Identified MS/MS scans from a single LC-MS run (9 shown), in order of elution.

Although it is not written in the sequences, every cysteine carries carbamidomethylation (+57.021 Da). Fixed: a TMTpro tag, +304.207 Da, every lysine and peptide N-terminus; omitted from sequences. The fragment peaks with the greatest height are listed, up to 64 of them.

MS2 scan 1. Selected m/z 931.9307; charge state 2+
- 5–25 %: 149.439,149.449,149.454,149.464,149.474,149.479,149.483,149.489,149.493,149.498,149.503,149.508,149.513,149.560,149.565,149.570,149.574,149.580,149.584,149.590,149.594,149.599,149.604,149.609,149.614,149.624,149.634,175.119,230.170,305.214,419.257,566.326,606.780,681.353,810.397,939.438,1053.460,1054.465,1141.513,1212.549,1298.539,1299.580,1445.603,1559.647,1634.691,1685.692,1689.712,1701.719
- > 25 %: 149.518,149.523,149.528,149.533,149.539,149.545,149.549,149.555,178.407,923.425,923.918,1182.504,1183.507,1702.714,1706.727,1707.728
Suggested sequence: NFDEESNASMSTAR, 90%
Elemental formula: C69[13C]7H120N20[15N]2O30S | Intensity explained: 10%
Marked peaks: 175.119: y1, 305.214: whole tag, 419.257: b1, 566.326: b2, 681.353: b3, 810.397: b4, 939.438: b5, 1053.460: y10, 1182.504: y11

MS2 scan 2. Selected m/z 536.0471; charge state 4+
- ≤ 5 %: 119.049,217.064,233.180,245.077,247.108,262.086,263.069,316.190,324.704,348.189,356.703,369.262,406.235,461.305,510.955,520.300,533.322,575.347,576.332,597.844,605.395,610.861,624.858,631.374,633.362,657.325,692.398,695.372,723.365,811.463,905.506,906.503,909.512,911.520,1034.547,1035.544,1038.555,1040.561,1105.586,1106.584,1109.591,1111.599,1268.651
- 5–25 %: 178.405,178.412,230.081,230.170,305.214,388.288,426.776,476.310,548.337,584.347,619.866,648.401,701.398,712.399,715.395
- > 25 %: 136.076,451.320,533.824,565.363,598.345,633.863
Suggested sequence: KDVDEAYM(+15.99)NK, 99%
Elemental formula: C75[13C]21H156N16[15N]6O29S | Intensity explained: 73%
Marked peaks: 136.076: Y immonium, 245.077: DE internal, 262.086: M(+15.99)N internal, 305.214: whole tag, 324.704: y3-CH4SO++, 348.189: y3-NH3++, 356.703: y3++, 369.262: b1++, 426.776: b2++, 451.320: y1, 476.310: b3++, 533.824: b4++, 548.337: y2-NH3, 565.363: y2, 598.345: b5++, 624.858: b6-H2O++, 633.863: b6++, 648.401: y3-CH4SO, 695.372: y3-NH3, 712.399: y3, 715.395: b7++, 811.463: y4-CH4SO

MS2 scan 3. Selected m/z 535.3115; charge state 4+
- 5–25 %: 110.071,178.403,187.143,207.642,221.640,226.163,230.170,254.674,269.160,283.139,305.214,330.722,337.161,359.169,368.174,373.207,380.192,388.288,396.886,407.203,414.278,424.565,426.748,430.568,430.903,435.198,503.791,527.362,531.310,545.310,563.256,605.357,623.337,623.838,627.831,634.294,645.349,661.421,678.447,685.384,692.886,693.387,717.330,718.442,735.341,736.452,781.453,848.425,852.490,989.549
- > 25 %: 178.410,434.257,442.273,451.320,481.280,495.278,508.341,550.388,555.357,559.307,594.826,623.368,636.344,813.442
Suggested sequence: HIPEAHQATLLDGK, 99%
Elemental formula: C83[13C]14H158N22[15N]4O27 | Intensity explained: 65%
Marked peaks: 110.071: H immonium, 221.640: b1++, 226.163: y1++, 254.674: y2++, 305.214: whole tag, 337.161: AHQ internal, 373.207: b7+++, 396.886: b8+++, 414.278: a1, 426.748: b5++, 430.568: b9+++, 430.903: b9+++ 13C, 435.198: PEAH internal, 442.273: b1, 451.320: y1, 495.278: b6++, 508.341: y2, 527.362: a2, 555.357: b2, 559.307: b7++, 563.256: PEAHQ internal, 594.826: b8++, 605.357: y3-H2O, 623.368: y3, 634.294: PEAHQA internal, 636.344: b9-H2O++, 645.349: b9++, 692.886: b10-H2O++, 693.387: b10-H2O++ 13C, 718.442: y4-H2O, 736.452: y4, 781.453: b4, 852.490: b5, 989.549: b6

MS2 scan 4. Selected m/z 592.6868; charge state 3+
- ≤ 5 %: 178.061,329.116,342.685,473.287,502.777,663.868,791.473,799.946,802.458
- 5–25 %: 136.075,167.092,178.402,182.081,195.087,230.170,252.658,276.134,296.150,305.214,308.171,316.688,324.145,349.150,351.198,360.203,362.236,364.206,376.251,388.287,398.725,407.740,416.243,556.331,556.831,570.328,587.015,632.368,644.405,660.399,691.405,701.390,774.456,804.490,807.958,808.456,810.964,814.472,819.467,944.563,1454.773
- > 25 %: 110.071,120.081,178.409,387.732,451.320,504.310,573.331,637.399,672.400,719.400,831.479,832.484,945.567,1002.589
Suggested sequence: AQQSLLGHWK, 99%
Elemental formula: C69[13C]14H132N18[15N]4O20 | Intensity explained: 61%
Marked peaks: 110.071: H immonium, 167.092: GH-CO internal, 195.087: GH internal, 296.150: HW-CO internal, 305.214: whole tag, 308.171: LGH internal, 324.145: HW internal, 376.251: b1, 387.732: y3++, 416.243: y4++, 451.320: y1, 504.310: b2, 570.328: b8++, 587.015: parent-NH3+++, 632.368: b3, 637.399: y2, 691.405: a4, 701.390: b4-H2O, 719.400: b4, 774.456: y3, 804.490: a5, 814.472: b5-H2O, 831.479: y4, 832.484: b5, 944.563: y5, 945.567: b6, 1002.589: b7

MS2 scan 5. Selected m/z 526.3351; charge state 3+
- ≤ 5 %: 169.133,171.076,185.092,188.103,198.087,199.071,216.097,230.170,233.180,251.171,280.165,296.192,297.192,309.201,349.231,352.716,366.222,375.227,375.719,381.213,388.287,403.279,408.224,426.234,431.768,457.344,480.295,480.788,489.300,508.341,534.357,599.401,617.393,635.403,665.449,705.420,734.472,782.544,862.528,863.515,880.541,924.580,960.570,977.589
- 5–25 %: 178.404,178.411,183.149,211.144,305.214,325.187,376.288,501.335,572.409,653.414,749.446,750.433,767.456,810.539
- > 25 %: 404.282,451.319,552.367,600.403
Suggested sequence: VPVPLNTTK, 99%
Elemental formula: C60[13C]14H127N13[15N]4O19 | Intensity explained: 82%
Marked peaks: 183.149: PL-CO internal, 188.103: NT-CO internal, 198.087: NT-H2O internal, 211.144: PL internal, 216.097: NT internal, 305.214: whole tag, 325.187: PLN internal, 375.227: y4-H2O++, 375.719: y4-NH3++, 376.288: a1, 404.282: b1, 426.234: PLNT internal, 431.768: y5-H2O++, 451.319: y1, 480.295: y6-H2O++, 480.788: y6-NH3++, 489.300: y6++, 501.335: b2, 534.357: y2-H2O, 552.367: y2, 572.409: a3, 600.403: b3, 635.403: y3-H2O, 653.414: y3, 749.446: y4-H2O, 750.433: y4-NH3, 767.456: y4, 782.544: a5, 810.539: b5, 862.528: y5-H2O, 863.515: y5-NH3, 880.541: y5, 924.580: b6, 960.570: y6-NH3, 977.589: y6

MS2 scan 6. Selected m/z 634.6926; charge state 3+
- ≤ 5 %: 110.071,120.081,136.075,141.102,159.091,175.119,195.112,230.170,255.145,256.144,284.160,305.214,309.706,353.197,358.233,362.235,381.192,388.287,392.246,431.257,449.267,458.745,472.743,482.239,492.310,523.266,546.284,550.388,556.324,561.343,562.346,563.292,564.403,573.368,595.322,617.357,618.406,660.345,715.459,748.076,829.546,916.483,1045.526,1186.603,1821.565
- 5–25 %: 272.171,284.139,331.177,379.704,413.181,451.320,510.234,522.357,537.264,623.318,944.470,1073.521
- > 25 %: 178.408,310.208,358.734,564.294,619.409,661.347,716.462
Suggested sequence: GSDPPWELPPAK, 99%
Elemental formula: C76[13C]14H138N16[15N]4O24 | Intensity explained: 76%
Marked peaks: 159.091: W immonium, 195.112: PP internal, 256.144: PW-CO internal, 284.139: PW internal, 305.214: whole tag, 310.208: y3++, 358.734: y4++, 362.235: b1, 381.192: PPW internal, 413.181: PWE internal, 431.257: b2-H2O, 449.267: b2, 451.320: y1, 510.234: PPWE internal, 522.357: y2, 546.284: b3-H2O, 564.294: b3, 619.409: y3, 623.318: PPWEL internal, 661.347: b4, 716.462: y4, 829.546: y5, 916.483: a6, 944.470: b6, 1045.526: a7, 1073.521: b7, 1186.603: b8

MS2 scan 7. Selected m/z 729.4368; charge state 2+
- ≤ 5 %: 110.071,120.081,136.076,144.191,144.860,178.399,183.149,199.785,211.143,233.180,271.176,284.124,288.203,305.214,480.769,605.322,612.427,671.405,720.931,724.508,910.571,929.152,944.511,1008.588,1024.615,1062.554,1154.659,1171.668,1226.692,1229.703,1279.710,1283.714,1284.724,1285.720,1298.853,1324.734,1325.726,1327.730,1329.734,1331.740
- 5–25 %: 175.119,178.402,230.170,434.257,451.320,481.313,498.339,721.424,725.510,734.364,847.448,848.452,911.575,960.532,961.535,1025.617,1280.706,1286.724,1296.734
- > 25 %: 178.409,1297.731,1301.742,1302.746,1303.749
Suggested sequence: ENGELLPILR, 99%
Elemental formula: C59[13C]7H113N15[15N]2O19 | Intensity explained: 16%
Marked peaks: 175.119: y1, 271.176: y2-NH3, 288.203: y2, 305.214: whole tag, 434.257: b1, 481.313: y4-NH3, 498.339: y4, 605.322: b3, 724.508: y6, 734.364: b4, 847.448: b5, 910.571: y8, 960.532: b6, 1024.615: y9

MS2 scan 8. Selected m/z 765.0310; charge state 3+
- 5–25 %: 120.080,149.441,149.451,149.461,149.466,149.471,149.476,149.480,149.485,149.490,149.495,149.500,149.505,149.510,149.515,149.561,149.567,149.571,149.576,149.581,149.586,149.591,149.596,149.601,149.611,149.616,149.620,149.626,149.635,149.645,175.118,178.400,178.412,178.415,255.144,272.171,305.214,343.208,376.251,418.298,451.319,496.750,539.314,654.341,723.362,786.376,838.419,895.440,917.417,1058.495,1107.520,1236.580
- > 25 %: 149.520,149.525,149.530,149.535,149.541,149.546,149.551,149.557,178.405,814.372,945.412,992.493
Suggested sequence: AYDCMLQDPGSFNFAPR, 99%
Elemental formula: C95[13C]7H150N24[15N]2O30S2 | Intensity explained: 25%
Marked peaks: 120.080: F immonium, 175.118: y1, 255.144: y2-NH3, 272.171: y2, 305.214: whole tag, 343.208: y3, 376.251: b1, 496.750: y9++, 539.314: b2, 654.341: b3, 786.376: a4, 814.372: b4, 838.419: y7, 895.440: y8, 917.417: a5, 945.412: b5, 992.493: y9, 1058.495: b6, 1107.520: y10

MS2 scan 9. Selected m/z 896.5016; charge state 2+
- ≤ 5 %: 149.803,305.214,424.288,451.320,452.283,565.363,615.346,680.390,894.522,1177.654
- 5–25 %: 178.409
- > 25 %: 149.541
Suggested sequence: FYPWTIDNK, 90%
Elemental formula: C74[13C]14H128N14[15N]4O21 | Intensity explained: 13%
Marked peaks: 305.214: whole tag, 424.288: a1, 451.320: y1, 452.283: b1, 565.363: y2, 615.346: b2, 680.390: y3, 894.522: y5, 1177.654: y7

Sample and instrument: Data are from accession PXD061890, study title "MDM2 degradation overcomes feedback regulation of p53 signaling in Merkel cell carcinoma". This sample is of Homo sapiens origin. Peptides were produced with trypsin as the protease. Instrument and fragmentation method: Orbitrap Fusion Lumos, HCD.